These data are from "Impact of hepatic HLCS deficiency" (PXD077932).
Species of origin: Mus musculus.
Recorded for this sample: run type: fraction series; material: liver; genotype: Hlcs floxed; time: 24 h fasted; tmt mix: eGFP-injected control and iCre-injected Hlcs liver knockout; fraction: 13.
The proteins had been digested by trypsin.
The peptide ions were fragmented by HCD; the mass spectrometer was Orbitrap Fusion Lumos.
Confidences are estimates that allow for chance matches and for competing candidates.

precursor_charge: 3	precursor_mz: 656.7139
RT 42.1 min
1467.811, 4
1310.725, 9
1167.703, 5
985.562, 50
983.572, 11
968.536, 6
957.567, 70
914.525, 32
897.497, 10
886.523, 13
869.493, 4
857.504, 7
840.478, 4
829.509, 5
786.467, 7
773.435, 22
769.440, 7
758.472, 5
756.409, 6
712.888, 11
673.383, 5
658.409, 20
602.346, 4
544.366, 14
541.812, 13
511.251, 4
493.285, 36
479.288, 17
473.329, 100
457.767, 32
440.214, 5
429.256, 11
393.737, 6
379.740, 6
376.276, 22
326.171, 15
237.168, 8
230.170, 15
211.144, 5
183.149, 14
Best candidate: [+229.1629]-RSEALAGAPLDNAPK[+229.1629]
Probability correct: 0.99
Mods: a TMT 6/10/11-plex tag on the N-terminus and a TMT 6/10/11-plex tag on K15; Elemental formula: C80[13C]8H148N22[15N]2O26; Precursor mass error: -0.4 ppm; Share of listed intensity explained: 95%; Bond coverage: 12 of 14; Protein match: Large ribosomal subunit protein bL12m (Mrpl12, Q9DB15); Taxon: Mus musculus; Residues whose order the peaks leave open: R1-E3
Interpreted peaks: {"y1": 376.276, "y2": 473.329, "y2^2": 237.168, "y3": 544.366, "y4": 658.409, "y5": 773.435, "y6": 886.523, "y7": 983.572, "b3": 602.346, "b4": 673.383, "b5": 786.467, "b5^2": 393.737, "b6": 857.504, "b6^2": 429.256, "b7": 914.525, "b7^2": 457.767, "b8": 985.562, "b8^2": 493.285, "b9^2": 541.812, "b11": 1310.725, "b12^2": 712.888, "y5-NH3": 756.409, "y6-NH3": 869.493, "b5-NH3": 769.440, "b6-NH3": 840.478, "b7-NH3": 897.497, "b8-NH3": 968.536, "a5": 758.472, "a6": 829.509, "a8": 957.567, "int. PL-CO": 183.149, "int. PL": 211.144, "int. PLD": 326.171, "int. PLDN": 440.214, "int. PLDNA": 511.251, "whole tag": 230.170}